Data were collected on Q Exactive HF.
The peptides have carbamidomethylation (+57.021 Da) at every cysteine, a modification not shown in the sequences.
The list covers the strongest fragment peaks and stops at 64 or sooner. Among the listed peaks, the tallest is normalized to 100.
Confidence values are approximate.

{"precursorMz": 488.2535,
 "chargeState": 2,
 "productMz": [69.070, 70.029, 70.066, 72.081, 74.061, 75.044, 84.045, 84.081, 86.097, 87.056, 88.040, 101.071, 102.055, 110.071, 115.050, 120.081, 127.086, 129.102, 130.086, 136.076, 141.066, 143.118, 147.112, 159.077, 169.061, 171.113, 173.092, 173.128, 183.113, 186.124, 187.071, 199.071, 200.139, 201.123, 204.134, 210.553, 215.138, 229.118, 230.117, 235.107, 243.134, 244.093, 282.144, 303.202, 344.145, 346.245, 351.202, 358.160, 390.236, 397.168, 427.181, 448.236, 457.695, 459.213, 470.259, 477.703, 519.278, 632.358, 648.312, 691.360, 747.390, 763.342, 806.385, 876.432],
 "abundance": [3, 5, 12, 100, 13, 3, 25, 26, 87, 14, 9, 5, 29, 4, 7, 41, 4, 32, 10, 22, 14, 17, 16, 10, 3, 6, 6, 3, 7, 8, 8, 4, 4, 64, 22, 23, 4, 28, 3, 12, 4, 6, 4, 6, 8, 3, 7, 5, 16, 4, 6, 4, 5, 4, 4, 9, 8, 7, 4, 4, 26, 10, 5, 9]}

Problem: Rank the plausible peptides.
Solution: IN(deam)N(deam)IEKDK
ID confidence: very high, 99%

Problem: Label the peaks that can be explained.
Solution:
| m/z | ion |
|---|---|
| 147.112 | y1 |
| 390.236 | y3 |
| 519.278 | y4 |
| 632.358 | y5 |
| 747.390 | y6 |
| 229.118 | b2 |
| 344.145 | b3 |
| 129.102 | y1-H2O |
| 130.086 | y1-NH3 |
| 201.123 | a2 |
| 358.160 | int(N(deam)IE) |
| 84.045 | imm(E-H2O) |
| 84.081 | imm(K-NH3) |
| 86.097 | imm(L/I) |
| 88.040 | imm(D) |
| 102.055 | imm(E) |
| 230.117 | b2 13C |

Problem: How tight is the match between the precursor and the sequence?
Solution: From the calculated m/z, 488.2533, an error of +0.4 ppm follows.